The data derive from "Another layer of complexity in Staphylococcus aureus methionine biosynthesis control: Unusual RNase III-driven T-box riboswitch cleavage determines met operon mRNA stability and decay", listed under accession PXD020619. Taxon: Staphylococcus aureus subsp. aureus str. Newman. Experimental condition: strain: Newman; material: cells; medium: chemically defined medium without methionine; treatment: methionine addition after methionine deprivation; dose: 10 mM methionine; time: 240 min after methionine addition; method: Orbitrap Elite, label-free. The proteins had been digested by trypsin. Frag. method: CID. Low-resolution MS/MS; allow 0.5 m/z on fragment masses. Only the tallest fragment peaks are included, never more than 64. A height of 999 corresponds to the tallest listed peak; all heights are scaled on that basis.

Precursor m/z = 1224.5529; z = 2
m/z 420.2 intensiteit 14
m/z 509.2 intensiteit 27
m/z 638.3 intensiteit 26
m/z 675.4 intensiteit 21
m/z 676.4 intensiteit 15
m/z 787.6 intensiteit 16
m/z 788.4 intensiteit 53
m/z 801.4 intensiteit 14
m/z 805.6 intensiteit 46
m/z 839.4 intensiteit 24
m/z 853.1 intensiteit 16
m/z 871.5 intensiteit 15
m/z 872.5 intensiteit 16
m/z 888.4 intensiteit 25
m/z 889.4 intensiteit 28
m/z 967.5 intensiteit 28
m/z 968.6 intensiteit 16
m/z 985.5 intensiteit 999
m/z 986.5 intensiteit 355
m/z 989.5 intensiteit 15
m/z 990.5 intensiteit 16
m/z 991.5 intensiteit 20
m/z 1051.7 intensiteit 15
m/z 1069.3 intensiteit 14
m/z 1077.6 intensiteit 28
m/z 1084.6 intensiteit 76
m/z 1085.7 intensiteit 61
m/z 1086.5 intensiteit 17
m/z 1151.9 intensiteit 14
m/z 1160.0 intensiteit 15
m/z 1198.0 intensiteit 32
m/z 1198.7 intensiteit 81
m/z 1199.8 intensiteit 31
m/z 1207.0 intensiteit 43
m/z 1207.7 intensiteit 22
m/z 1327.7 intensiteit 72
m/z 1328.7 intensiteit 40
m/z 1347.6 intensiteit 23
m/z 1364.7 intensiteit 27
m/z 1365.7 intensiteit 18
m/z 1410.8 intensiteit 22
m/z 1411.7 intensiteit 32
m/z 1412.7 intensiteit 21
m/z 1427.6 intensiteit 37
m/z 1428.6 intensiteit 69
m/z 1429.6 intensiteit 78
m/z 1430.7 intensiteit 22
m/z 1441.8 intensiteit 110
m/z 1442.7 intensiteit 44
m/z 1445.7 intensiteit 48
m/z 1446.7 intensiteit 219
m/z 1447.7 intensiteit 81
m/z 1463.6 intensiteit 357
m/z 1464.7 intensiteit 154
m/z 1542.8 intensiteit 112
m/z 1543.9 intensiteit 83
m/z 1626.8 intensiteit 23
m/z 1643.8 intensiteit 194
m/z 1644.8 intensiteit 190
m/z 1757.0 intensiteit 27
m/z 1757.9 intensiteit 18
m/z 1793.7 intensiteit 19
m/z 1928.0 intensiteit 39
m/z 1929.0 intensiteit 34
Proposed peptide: NYQDGNITTNENVPSYEAQYK (very strong, 99%)
PTMs: none; Elemental formula: C105H154N28O40; Theoretical neutral mass: 2447.0877 Da; Mass error: +1.4 ppm; Explained intensity: 85%; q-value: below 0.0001; Protein: Staphylococcal tandem lipoprotein (lpl9nm, A0A0H3K710); Protein positions: 178-198; Organism: Staphylococcus aureus; Order not shown by the fragments: N1-D4, G5-N6, P14-S15, A18-K21
Annotation:
985.5 y8
1463.6 b13
986.5 y8 isotope
1446.7 b13-NH3
1643.8 y14
1644.8 y14 isotope
1464.7 b13 isotope
1542.8 y13
1441.8 y12
1543.9 y13 isotope
1198.7 y10
1447.7 b13-NH3 isotope
1084.6 y9
1327.7 y11
1085.7 y9 isotope
788.4 b7-NH3
1445.7 b13-H2O
805.6 b7
1442.7 y12 isotope
1328.7 y11 isotope
1928.0 y17
1929.0 y17 isotope
1199.8 y10 isotope
889.4 b8-NH3
967.5 y8-H2O
509.2 y4
1757.0 y15
1364.7 b12
638.3 y5
1626.8 y14-NH3
1347.6 b12-NH3
675.4 b6-NH3
1757.9 y15 isotope
1365.7 b12 isotope
990.5 b9-NH3
989.5 b9-H2O
871.5 y7-NH3
801.4 y6